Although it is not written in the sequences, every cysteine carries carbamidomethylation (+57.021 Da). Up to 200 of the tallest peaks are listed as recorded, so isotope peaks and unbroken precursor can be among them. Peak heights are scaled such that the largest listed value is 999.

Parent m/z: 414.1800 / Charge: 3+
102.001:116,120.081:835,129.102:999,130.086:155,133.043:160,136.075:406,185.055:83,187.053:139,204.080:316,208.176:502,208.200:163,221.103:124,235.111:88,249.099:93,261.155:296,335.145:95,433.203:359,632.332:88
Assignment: CADDFAKGDGGK (confidence 90%)
Formula: C50H77N15O20S
Backbone bonds with an ion: 3 of 11
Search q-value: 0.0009
Measured neutral mass: 1239.518 Da
Order not fixed by the main ion series: C1-F5, A6-K7, G8-D9, G10-K12
Labelled peaks: 120.081 Imm-F, 129.102 y1-H2O+, 130.086 y1-NH3+, 133.043 a1+, 204.080 a2+, 261.155 y3+, 433.203 y5+, 632.332 y7+

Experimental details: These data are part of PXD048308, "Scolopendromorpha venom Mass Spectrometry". Sample details: organism: Hemiscolopendra marginata; material: whole venom; extract: tryptic digest with spiked E. coli protein standards. Proteins were digested with trypsin. MS instrument: Q Exactive HF.